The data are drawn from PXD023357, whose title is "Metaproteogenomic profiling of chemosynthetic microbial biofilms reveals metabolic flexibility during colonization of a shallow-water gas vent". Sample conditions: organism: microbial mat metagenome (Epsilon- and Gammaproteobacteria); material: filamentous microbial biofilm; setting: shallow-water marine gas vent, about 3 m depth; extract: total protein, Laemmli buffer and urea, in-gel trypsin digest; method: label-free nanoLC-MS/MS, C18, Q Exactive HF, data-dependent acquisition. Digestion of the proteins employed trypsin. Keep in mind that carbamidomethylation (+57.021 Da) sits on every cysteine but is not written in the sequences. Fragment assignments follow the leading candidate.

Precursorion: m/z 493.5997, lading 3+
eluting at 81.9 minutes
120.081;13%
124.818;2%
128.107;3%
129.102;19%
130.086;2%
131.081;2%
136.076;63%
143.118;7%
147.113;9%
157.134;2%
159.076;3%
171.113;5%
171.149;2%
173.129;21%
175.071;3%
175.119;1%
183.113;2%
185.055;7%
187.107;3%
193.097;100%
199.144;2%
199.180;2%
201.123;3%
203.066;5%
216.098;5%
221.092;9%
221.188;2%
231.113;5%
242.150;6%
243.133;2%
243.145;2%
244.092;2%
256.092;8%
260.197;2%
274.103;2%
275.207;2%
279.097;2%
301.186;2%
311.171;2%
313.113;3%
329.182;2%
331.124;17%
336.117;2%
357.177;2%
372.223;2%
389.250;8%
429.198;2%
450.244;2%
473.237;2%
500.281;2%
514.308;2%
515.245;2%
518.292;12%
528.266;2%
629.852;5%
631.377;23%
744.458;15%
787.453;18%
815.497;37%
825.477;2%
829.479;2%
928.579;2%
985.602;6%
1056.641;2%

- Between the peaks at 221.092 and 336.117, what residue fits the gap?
  The separation is 115.025, consistent with aspartate (D) at residue mass 115.027.

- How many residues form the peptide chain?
  Length: 14 residues.

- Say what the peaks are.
  147.113 is y1; 275.207 is y2; 389.250 is y3; 518.292 is y4; 631.377 is y5; 744.458 is y6; 815.497 is y7; 928.579 is y8; 985.602 is y9; 1056.641 is y10; 629.852 is y12^2; 221.092 is b2; 336.117 is b3; 129.102 is y1-H2O; 130.086 is y1-NH3; 372.223 is y3-NH3; 500.281 is y4-H2O; 193.097 is a2; 131.081 is internal SA-CO; 143.118 is internal GI-CO; 159.076 is internal SA; 171.113 is internal GI; 175.071 is internal DS-CO; 185.055 is internal DS-H2O; 203.066 is internal DS; 216.098 is internal SAG; 242.150 is internal AGI; 243.133 is internal IE; 243.145 is internal NK; 244.092 is internal EN; 256.092 is internal DSA-H2O; 274.103 is internal DSA; 279.097 is internal YD; 329.182 is internal SAGI; 331.124 is internal DSAG; 357.177 is internal IEN; 136.076 is imm(Y)

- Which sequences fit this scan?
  {"GYDSAGIAIIENKK": 0.99}

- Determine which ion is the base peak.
  Ion: a2. m/z: 193.097. Corresponds to the first 2 residues (GY), charge 1+, minus CO.

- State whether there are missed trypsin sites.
  Number missed: 1, directly after K13.